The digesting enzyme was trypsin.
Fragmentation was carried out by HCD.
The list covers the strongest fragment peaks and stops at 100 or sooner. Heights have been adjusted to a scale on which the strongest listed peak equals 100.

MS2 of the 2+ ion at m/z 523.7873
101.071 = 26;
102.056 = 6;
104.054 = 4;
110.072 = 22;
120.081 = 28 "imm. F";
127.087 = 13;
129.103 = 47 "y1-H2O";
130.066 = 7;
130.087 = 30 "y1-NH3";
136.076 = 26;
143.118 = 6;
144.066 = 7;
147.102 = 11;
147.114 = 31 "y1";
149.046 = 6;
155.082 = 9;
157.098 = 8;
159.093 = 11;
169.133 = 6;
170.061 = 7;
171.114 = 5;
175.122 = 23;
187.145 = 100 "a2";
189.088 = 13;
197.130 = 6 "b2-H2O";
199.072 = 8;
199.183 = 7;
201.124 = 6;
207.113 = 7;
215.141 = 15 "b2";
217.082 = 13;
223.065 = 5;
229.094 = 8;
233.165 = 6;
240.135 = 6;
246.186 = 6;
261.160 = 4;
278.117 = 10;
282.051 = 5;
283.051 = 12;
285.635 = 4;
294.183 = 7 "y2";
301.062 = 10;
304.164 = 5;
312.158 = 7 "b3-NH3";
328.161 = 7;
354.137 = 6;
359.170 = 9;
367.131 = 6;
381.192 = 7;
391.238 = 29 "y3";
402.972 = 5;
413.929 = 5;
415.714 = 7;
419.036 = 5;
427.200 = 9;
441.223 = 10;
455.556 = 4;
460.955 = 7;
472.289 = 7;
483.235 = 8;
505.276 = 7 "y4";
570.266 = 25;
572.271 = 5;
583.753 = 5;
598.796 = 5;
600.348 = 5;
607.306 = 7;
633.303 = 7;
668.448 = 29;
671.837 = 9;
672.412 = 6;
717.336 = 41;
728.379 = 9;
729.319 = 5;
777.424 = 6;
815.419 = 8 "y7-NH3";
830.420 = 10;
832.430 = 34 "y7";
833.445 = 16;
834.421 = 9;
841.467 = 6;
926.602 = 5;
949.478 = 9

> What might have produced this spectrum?
TINNVNPFK
Confidence: very strong

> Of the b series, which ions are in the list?
b2.

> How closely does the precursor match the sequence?
Error in ppm: +4.2 (calculated m/z 523.7851).

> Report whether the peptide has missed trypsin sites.
Zero missed sites.

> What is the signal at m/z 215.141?
Ion: b2. m/z: 215.141. Corresponds to the first 2 residues (TI), charge 1+.